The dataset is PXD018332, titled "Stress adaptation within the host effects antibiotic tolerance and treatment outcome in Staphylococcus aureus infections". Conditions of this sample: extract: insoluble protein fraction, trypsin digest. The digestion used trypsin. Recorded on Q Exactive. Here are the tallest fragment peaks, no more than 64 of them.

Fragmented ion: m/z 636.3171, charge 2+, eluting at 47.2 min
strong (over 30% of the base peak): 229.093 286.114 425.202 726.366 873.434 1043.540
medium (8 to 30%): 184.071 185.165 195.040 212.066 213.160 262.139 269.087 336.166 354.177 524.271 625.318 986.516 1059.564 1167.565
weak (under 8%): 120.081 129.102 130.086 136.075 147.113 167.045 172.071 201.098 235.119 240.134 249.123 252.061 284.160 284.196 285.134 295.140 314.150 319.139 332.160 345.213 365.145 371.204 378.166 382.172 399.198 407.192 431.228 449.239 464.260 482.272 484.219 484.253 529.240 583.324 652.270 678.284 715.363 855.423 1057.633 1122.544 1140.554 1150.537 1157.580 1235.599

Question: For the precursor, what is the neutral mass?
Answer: Result 1270.620 Da; calc: (m/z − 1.00728) × 2.

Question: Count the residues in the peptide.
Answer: Its length is 11 residues.

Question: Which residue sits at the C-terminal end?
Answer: Lysine, written K.

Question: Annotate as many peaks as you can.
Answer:
147.113 y1 +K
262.139 y2 +D
425.202 y3 +Y
524.271 y4 +V
625.318 y5 +T
726.366 y6 +T
873.434 y7 +F
986.516 y8 +L
1043.540 y9 +G
1157.580 y10 +N
229.093 b2 +NN
286.114 b3 +G
399.198 b4 +L
129.102 y1-18
130.086 y1-17
407.192 y3-18
855.423 y7-18
1140.554 y10-17
212.066 b2-17
269.087 b3-17
382.172 b4-17
529.240 b5-17
201.098 a2
371.204 a4
172.071 int. NG
249.123 int. FT
378.166 int. VYD
449.239 int. FTTV
120.081 immonium F
136.075 immonium Y

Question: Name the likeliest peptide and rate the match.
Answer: NNGLFTTVYDK
P(correct): 0.99
Lower-ranked matches: none close

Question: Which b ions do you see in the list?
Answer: b2, b3 and b4.

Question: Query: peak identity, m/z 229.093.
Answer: The m/z 229.093 peak is b2, meaning the first 2 residues (NN), charge 1+.